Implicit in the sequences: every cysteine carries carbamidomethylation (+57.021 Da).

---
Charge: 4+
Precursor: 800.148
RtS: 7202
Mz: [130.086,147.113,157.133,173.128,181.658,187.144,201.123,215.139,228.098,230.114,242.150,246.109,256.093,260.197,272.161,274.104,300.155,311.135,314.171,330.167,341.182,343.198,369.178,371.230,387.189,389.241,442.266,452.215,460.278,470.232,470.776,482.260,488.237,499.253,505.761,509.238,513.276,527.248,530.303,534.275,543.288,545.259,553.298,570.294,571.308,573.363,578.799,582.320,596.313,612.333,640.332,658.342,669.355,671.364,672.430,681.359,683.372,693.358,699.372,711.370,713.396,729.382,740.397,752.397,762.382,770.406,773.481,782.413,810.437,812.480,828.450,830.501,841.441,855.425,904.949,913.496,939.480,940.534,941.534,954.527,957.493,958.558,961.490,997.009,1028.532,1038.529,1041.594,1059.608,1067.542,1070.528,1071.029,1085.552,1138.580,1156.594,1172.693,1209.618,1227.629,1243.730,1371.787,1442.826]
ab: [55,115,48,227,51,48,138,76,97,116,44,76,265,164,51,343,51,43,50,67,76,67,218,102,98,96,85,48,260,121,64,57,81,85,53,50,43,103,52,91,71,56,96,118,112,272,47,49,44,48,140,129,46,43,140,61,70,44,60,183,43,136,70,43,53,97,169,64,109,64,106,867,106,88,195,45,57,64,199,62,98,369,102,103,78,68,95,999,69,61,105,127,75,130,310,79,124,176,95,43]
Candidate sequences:
- TVEVTADAASIM[Oxidation]AIVADIERYPEW[Trp->Kynurenin]NEGVK | outside chance, 35%
Annotation: a2 at 173.128 | y15^2+ at 904.949 | b2 at 201.123 | y1 at 147.113 | y18^2+ iso1 at 1071.029 | y17^2+ at 997.009 | y16^2+ at 961.490 | y18-64^2+ at 1038.529 | b3 at 330.167 | y18^2+ at 1070.528 | y1-17 at 130.086 | y12^2+ at 762.382

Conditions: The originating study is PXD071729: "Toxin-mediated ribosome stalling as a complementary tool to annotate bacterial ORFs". This sample is of Mycobacterium tuberculosis H37Rv origin. Cleaved with trypsin. The instrument in this experiment was Orbitrap Eclipse.